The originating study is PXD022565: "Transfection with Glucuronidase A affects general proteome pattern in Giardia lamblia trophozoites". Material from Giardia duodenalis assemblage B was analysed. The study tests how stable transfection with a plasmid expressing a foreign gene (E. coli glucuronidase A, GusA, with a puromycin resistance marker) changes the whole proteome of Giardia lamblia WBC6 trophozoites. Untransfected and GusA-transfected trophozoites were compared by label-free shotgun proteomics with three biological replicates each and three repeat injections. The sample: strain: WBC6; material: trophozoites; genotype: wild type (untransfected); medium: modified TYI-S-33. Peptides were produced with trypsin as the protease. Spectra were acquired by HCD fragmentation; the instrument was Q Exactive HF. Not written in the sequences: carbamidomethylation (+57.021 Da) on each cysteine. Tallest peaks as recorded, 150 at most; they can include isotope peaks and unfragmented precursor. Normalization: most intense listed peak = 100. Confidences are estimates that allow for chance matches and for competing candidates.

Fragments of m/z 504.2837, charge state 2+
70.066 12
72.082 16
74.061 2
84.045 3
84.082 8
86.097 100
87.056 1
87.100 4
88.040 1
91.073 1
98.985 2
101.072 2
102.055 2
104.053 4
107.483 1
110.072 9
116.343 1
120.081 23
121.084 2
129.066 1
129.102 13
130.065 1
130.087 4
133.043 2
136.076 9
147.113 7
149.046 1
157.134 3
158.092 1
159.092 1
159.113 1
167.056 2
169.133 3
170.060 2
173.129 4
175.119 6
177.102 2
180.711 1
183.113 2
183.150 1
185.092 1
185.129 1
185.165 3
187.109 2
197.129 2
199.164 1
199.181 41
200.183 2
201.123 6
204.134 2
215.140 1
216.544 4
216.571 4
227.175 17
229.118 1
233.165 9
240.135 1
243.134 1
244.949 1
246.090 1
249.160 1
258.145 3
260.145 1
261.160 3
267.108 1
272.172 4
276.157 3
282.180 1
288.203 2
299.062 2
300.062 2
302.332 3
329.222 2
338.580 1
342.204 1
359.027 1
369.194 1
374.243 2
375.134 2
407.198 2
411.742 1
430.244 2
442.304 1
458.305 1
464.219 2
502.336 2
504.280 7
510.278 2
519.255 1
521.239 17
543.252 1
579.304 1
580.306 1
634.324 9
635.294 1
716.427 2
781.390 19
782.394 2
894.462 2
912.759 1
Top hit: LLFIGGMEK (prob. 0.99)
Mods: none
Error: +0.7 ppm
Share of listed intensity explained: 66%
Source protein: Protein phosphatase methylesterase 1 (QR46_1386, A0A132NXZ6)
Location: 287-295
Order not shown by the fragments: none
Assignments: Imm-E-H2O 84.045, Imm-K-NH3 84.082, Imm-L/I 86.097, Imm-L/I 13C 87.100, Imm-E 102.055, Imm-M 104.053, Imm-F 120.081, Imm-F 13C 121.084, y1-H2O+ 129.102, y1-NH3+ 130.087, y1+ 147.113, a2+ 199.181, a2+ 13C 200.183, b2+ 227.175, LF-CO internal 233.165, GGM internal 246.090, y2-H2O+ 258.145, LF internal 261.160, y2+ 276.157, b3+ 374.243, GGME internal 375.134, y3+ 407.198, y4+ 464.219, parent++ 504.280, y5+ 521.239, y6+ 634.324, y7+ 781.390, y7+ 13C 782.394, y8+ 894.462